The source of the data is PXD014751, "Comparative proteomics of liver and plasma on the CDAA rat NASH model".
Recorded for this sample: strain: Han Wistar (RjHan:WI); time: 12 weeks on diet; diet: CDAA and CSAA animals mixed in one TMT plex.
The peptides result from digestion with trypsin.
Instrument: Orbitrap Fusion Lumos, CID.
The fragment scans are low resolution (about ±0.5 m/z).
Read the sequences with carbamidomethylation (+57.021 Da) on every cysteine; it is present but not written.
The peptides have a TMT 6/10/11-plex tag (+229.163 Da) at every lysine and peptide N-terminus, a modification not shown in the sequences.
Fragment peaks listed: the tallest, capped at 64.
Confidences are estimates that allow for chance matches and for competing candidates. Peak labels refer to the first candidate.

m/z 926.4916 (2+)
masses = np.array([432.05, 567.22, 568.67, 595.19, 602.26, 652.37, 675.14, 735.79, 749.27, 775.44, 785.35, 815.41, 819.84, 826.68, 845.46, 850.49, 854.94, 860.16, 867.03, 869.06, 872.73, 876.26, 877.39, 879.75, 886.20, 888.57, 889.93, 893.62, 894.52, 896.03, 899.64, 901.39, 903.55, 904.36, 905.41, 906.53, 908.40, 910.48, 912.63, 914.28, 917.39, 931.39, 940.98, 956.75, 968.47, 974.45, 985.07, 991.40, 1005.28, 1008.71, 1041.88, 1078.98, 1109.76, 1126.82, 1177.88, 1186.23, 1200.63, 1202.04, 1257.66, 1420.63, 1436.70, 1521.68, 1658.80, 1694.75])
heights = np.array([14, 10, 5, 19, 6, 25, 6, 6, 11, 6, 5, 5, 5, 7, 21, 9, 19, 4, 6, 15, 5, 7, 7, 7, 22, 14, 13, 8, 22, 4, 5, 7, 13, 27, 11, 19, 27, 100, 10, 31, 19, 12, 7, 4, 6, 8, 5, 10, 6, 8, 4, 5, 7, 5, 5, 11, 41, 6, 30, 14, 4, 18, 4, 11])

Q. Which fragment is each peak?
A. y_9 (931.39); y_12 +PTA (1200.63); y_13 +G (1257.66); y_14 +Y (1420.63); y_15 +T (1521.68); b_2 +TT (432.05); b_3 +Y (595.19); b_4 +G (652.37); b_5 +P (749.27); b_6 +T (850.49); b_12 (1436.70); y_9-NH3 (914.28); b_7-H2O (903.55); a_3 (567.22); precursor-H2O++ (917.39)

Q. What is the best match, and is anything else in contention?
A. {"TTYGPTAPSMISAAVR": 0.99}